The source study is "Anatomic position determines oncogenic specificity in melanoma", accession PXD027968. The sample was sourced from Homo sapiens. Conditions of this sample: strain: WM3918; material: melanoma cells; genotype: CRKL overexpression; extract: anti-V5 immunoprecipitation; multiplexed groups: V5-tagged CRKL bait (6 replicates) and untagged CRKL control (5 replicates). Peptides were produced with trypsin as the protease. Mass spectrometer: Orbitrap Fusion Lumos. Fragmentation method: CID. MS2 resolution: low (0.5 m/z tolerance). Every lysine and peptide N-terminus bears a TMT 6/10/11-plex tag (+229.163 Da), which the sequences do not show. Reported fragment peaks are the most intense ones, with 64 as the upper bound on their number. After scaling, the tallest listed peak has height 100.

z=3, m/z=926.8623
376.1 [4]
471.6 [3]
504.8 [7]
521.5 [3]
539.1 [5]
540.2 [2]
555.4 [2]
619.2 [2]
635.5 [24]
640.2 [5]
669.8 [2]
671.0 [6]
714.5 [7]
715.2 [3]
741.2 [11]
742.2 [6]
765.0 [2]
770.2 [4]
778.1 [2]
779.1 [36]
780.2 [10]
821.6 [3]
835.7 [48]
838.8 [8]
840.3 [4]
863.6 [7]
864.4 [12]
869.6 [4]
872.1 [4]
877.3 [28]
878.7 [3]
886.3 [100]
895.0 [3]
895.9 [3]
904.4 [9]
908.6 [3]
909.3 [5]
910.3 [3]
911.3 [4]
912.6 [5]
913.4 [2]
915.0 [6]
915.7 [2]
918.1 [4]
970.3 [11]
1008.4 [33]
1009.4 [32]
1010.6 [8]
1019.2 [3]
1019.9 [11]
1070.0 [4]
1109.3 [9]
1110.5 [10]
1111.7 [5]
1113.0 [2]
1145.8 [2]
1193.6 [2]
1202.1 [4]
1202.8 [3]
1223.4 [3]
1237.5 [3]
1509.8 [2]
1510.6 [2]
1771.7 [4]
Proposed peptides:
#1 EKPEVIDASELTPAVTTYK [99%]
PTMs: only the fixed ones | Calculated monoisotopic mass: 2777.5671 Da | Intensity explained: 65% | From protein: Immunoglobulin G-binding protein G (spg, P06654) | Residues: 282-300 | Taxon: Streptococcus sp.
Annotation:
376.1  y1
471.6  b4 2+
504.8  y7 2+
539.1  y2
540.2  y2 isotope
635.5  b7 2+
640.2  y3
714.5  b9 2+
741.2  y4
742.2  y4 isotope
779.1  b10 2+
835.7  b11 2+
840.3  y5
869.6  y14 2+
877.3  b12-NH3 2+ or b12-H2O 2+
886.3  b12 2+
911.3  y6
970.3  b14 2+
1008.4  y7
1019.9  b15 2+
1070.0  b16 2+
1109.3  y8
1509.8  y12